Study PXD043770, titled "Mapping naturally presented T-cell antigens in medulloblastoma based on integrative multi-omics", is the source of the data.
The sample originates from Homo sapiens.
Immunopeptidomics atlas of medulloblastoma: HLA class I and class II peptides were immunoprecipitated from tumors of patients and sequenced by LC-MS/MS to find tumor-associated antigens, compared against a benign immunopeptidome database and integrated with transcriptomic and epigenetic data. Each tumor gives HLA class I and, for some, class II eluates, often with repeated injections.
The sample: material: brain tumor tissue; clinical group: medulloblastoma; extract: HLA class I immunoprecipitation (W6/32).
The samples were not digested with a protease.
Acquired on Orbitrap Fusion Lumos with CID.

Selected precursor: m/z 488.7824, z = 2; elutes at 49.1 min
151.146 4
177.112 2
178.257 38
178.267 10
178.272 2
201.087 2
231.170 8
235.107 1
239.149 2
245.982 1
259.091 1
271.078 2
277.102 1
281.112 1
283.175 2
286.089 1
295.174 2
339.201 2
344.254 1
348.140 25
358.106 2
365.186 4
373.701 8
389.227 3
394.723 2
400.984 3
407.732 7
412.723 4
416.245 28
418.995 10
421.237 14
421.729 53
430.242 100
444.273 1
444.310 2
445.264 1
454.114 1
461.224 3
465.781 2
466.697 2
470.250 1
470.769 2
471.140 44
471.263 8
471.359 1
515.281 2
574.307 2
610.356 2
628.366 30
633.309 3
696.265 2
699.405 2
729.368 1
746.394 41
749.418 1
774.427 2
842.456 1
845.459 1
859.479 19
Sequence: ARFSGNLLV, 99%
Formula: C44H73N13O12
Calculated monoisotopic mass: 975.5502 Da
Intensity explained: 49%
Backbone bonds with an ion: 4 of 8
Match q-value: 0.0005
Protein match: Protein transport protein Sec61 subunit alpha isoform 1 (SEC61A1, P61619)
Location: 310-318
Residues the ladder does not order: A1-R2, F3-N6
What each peak is: 231.170 (y2 +LV); 344.254 (y3 +L); 749.418 (y7); 633.309 (b6); 746.394 (b7 +L); 373.701 (b7++); 859.479 (b8 +L); 430.242 (b8++); 729.368 (b7-NH3); 365.186 (b7-NH3++); 842.456 (b8-NH3); 421.237 (b8-H2O++); 421.729 (b8-NH3++); 235.107 (int. FS)